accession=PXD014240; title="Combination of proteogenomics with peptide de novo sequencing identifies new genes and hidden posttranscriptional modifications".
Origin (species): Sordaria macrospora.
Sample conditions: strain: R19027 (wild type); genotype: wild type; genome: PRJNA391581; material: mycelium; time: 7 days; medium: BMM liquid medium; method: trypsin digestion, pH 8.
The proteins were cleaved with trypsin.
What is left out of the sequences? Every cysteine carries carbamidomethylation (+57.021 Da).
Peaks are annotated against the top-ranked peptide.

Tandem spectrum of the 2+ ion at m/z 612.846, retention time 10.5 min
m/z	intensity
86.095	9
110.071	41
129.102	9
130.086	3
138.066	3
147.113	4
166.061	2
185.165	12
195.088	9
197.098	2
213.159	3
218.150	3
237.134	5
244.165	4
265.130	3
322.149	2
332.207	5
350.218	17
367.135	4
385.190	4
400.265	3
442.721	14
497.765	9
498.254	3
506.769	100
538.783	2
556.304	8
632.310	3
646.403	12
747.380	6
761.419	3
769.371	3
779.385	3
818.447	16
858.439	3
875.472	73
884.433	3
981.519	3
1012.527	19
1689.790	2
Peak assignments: 147.113 is y1 +K; 244.165 is y2 +P; 400.265 is y3 +R; 646.403 is y5 +FV; 818.447 is y7 +GD; 875.472 is y8 +G; 1012.527 is y9 +H; 506.769 is y9^2+; 556.304 is y10^2+ +V; 213.159 is b2 +IV; 350.218 is b3 +H; 981.519 is b9; 129.102 is y1-18; 130.086 is y1-17; 858.439 is y8-17; 497.765 is y9-18^2+; 498.254 is y9-17^2+; 332.207 is b3-18; 185.165 is a2; 195.088 is internal HG; 237.134 is internal VH; 367.135 is internal HGGD; 86.095 is L/I immonium; 110.071 is H immonium
Candidate peptides:
- IVHGGDFVRPK - 99%
Chemical formula: C56H89N17O14; Calculated monoisotopic mass: 1223.6775 Da; Explained intensity: 87%; Cleavages seen: 8 of 10; Taxon: Sordaria macrospora; Precursor neutral mass: 1223.677 Da; Residues whose order the peaks leave open: G5-D6, F7-V8